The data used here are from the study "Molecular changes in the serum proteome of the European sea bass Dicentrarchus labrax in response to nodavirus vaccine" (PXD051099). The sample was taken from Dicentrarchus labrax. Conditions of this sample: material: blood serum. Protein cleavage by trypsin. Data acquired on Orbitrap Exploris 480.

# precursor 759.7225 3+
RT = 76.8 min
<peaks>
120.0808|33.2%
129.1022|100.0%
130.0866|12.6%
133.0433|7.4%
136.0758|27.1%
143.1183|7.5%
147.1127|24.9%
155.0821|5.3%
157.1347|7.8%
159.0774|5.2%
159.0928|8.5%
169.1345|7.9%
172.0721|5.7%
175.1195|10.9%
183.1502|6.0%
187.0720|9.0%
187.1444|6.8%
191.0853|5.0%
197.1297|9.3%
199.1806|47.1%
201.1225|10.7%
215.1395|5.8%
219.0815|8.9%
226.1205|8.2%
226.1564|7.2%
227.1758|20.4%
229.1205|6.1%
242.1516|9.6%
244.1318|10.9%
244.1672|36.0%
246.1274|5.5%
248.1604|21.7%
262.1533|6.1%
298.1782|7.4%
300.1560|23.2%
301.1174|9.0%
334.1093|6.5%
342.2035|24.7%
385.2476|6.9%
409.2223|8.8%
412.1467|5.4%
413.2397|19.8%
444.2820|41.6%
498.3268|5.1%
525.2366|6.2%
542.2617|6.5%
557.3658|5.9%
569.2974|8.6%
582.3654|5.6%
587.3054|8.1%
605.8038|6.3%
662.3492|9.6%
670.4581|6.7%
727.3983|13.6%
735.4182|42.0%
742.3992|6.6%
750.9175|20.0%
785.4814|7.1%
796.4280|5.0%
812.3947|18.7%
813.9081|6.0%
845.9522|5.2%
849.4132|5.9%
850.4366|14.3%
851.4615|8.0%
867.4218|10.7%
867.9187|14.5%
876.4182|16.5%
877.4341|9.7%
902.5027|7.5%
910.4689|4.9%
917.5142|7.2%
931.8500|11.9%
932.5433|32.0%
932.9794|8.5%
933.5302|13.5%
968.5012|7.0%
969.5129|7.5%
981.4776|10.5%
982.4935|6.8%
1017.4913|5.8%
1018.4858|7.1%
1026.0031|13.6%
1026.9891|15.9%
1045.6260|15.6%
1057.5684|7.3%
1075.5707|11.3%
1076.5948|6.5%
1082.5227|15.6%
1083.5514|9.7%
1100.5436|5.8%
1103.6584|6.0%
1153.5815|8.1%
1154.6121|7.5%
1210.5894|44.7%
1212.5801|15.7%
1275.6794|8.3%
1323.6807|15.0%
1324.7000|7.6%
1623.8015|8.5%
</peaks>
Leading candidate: ILDALQGNEIGATMDPTKFSR, probability 0.99
Modified residues: none
Molecular formula: C98H161N27O33S
Monoisotopic mass: 2276.1471 Da
Error: -0.6 ppm
Share of listed intensity explained: 38%
Cleavages seen: 15 of 20
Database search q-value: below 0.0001
Protein match: Vitellogenin domain-containing protein (apobb.1, A0A8C4GX89)
Position in protein: 598-618
Peaks accounted for: 120.0808 (Imm-F); 175.1195 (y1); 199.1806 (a2); 227.1758 (b2); 242.1516 (internal IGA); 262.1533 (y2); 300.1560 (internal LDA); 301.1174 (internal GNE); 342.2035 (b3); 385.2476 (a4); 409.2223 (y3); 413.2397 (b4); 605.8038 (y11++); 662.3492 (y12++); 735.4182 (y6); 812.3947 (y15++); 850.4366 (y7); 867.4218 (y16-H2O++); 867.9187 (y16-NH3++); 876.4182 (y16++); 932.9794 (y17++); 968.5012 (y18++); 981.4776 (y8); 1017.4913 (y19-NH3++); 1026.0031 (y19++); 1082.5227 (y9); 1153.5815 (y10); 1210.5894 (y11); 1323.6807 (y12); 1623.8015 (y15)